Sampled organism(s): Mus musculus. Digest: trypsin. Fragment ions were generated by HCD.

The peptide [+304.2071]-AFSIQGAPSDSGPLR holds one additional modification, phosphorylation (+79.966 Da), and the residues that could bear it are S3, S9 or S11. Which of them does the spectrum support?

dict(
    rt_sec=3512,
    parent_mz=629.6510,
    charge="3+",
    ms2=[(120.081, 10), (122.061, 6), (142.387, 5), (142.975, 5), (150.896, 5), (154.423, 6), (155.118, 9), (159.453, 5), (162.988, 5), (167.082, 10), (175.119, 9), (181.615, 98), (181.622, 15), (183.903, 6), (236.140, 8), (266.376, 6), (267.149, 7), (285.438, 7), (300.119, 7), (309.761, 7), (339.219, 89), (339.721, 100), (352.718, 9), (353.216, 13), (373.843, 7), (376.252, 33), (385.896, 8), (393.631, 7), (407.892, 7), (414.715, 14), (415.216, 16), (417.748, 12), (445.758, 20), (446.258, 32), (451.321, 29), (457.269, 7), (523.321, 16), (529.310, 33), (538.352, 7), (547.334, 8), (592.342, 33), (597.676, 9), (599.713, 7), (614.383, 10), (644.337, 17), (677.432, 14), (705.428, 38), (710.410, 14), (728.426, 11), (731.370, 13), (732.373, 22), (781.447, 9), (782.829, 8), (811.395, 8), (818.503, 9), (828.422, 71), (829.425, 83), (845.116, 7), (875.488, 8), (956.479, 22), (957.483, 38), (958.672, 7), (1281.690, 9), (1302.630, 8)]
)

On the basis of y8(2+) at 414.715, y8 at 828.422 and y10 at 956.479, the site that fits is S3, not S9. Evidence: y5 at 529.310, y8 at 828.422 and y10 at 956.479. Fits S3. Does not fit S11. The modification resides on S3; written in full, [+304.2071]-AFS[+79.9663]IQGAPSDSGPLR.

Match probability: 99%
Annotated peaks: y1 175.119 | y5 529.310 | y6 644.337 | y7 731.370 | y8 828.422 | y8(2+) 414.715 | y10 956.479 | b1 376.252 | b2 523.321 | y8-17 811.395 | b3-98 592.342 | b4-98 705.428 | PSD internal 300.119 | imm. F 120.081